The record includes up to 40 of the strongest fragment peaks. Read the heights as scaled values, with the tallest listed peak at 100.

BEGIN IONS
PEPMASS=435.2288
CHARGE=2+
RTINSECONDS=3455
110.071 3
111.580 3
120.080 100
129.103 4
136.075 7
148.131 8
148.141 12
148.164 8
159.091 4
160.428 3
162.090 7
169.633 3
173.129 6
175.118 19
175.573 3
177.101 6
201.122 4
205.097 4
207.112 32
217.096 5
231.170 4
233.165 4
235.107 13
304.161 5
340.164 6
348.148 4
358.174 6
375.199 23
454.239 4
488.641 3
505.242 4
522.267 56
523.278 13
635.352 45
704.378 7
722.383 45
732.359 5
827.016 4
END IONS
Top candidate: FSLFAER, high, 99%
Elemental formula: C41H60N10O11
Cleavages seen: 6 of 6
From protein: Integrin alpha-6 (ITGA6, P23229)
Organism: Homo sapiens
Neutral mass: 868.443 Da
Order not shown by the fragments: none
Peak assignments: 120.080 = immonium F; 173.129 = SL-CO internal; 175.118 = y1; 201.122 = SL internal; 207.112 = a2; 217.096 = b2-H2O; 235.107 = b2; 304.161 = y2; 358.174 = y3-NH3; 375.199 = y3; 505.242 = y4-NH3; 522.267 = y4; 635.352 = y5; 704.378 = y6-H2O; 722.383 = y6

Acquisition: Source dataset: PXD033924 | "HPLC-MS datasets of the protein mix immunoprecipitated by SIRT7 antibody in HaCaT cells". This sample is of Homo sapiens origin. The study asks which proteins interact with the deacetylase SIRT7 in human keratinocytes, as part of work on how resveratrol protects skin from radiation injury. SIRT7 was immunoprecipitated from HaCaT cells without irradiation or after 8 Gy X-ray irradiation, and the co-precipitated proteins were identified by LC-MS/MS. Experimental condition: strain: HaCaT; material: keratinocyte cell lysate; medium: DMEM with 10% fetal bovine serum. The protein sample was treated with trypsin for digestion. Tandem mass spectra were obtained on Orbitrap Fusion by means of HCD fragmentation.